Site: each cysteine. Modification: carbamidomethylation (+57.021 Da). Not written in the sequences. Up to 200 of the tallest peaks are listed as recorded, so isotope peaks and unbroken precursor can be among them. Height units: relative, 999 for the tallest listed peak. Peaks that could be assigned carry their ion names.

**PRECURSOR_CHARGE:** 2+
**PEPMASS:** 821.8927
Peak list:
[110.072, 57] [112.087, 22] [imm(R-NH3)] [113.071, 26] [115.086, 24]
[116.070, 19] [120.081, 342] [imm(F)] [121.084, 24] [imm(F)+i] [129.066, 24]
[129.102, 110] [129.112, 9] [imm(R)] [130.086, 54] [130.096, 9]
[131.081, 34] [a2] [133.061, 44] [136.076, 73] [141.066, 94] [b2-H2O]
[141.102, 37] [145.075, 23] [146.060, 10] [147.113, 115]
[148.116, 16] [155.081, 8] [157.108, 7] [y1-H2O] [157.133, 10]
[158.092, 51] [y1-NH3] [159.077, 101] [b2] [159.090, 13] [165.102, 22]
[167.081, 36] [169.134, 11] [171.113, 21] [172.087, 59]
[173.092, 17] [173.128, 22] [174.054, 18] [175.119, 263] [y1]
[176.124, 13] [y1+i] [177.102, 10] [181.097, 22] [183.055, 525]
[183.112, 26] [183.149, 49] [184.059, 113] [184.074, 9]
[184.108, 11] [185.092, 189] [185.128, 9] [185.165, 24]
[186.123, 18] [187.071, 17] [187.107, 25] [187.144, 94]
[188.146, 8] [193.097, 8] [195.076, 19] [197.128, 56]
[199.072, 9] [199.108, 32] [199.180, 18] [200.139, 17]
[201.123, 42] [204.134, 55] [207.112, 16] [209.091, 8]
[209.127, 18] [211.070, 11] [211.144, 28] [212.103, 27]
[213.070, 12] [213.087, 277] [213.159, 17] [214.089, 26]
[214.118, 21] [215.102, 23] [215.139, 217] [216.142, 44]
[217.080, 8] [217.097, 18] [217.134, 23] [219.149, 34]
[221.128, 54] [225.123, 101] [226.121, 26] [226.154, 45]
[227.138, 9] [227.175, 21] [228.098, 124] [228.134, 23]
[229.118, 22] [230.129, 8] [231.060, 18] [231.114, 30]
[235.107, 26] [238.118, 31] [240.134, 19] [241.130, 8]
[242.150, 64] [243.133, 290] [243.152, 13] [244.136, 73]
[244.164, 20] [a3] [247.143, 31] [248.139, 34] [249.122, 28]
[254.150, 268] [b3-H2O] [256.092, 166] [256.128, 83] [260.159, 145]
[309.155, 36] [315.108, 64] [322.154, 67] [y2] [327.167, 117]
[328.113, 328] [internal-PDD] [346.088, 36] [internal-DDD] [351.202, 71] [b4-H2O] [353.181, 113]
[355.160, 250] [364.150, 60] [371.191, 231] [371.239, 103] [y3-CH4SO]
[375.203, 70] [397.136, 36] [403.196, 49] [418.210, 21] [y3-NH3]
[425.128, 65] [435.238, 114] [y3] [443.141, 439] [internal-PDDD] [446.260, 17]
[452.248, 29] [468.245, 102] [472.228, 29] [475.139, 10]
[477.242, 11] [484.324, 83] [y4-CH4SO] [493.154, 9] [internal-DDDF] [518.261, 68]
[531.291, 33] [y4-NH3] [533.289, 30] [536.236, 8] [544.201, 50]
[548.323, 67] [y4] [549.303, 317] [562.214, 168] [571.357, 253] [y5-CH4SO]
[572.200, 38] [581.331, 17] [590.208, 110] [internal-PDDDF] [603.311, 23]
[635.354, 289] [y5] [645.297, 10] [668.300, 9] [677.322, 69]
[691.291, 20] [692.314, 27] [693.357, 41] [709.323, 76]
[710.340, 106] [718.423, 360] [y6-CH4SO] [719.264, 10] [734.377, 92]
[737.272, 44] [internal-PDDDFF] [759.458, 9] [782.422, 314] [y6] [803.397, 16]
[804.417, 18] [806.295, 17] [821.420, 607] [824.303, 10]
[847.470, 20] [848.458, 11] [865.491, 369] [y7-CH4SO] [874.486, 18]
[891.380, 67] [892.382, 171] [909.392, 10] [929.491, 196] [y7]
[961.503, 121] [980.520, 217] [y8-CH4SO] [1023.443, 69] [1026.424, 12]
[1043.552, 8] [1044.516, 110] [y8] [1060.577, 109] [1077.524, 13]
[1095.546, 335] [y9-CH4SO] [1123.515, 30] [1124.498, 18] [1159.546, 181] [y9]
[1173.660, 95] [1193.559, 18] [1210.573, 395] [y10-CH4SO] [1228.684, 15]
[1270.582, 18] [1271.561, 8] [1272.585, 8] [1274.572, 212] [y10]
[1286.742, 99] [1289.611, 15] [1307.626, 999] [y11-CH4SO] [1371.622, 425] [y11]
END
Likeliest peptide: GTLPDDDFFSLLM(+15.99)R
Probability: 99%
Error: -0.0 ppm
Share of listed intensity explained: 46%
Bond coverage: 12 of 13
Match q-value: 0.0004
Protein match: G-protein-signaling modulator 2 (LOC118268803, A0A2H1WJV0)
Position in protein: 583-596
Measured neutral mass: 1641.771 Da

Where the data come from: The study covers Spodoptera frugiperda and Trichoplusia ni. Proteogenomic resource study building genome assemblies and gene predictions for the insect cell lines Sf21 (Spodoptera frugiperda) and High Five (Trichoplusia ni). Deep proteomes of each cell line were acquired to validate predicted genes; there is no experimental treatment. Sample conditions: strain: Sf21; material: cells; extract: tryptic peptides, high pH reversed-phase prefractionated; method: MaxQuant Andromeda peak list, HCD FTMS. Digestion enzyme: trypsin. Processing: isotope clusters collapsed and converted to charge 1; other peaks left as measured.